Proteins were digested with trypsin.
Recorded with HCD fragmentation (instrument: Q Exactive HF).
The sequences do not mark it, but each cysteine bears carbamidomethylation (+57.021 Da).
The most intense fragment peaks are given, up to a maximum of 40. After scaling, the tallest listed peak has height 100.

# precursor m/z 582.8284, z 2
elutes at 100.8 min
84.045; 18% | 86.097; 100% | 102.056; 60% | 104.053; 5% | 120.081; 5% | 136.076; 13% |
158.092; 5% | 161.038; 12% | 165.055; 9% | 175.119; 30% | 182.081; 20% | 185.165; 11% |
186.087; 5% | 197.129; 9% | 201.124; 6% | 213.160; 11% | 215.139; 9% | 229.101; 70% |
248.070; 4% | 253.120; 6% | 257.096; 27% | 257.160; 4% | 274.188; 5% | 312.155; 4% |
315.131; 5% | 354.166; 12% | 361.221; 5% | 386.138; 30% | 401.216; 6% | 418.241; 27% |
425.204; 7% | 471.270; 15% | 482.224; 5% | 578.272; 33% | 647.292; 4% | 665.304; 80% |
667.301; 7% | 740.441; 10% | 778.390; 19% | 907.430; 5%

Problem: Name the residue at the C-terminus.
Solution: R, that is, arginine.

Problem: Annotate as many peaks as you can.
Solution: y(1) +R 175.12; y(4) +PQA 471.27; y(7) +GVL 740.44; b(3) +(pyro)-QEL 354.17; b(4) +A 425.20; b(5) +G 482.22; y(1)-NH3 158.09; a(1) 84.05; Imm-L/I 86.10; Imm-E 102.06

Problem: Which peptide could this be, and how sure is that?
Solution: (pyro)-QELAGVLPQAR
Conf.: good, 95%

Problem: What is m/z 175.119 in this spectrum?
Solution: Peak at m/z 175.119, assigned y(1): the last residue (R), charge 1+.

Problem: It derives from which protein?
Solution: CRIB domain-containing protein (CDC42EP1, A0ABI7ZFK7), residues 472 to 482.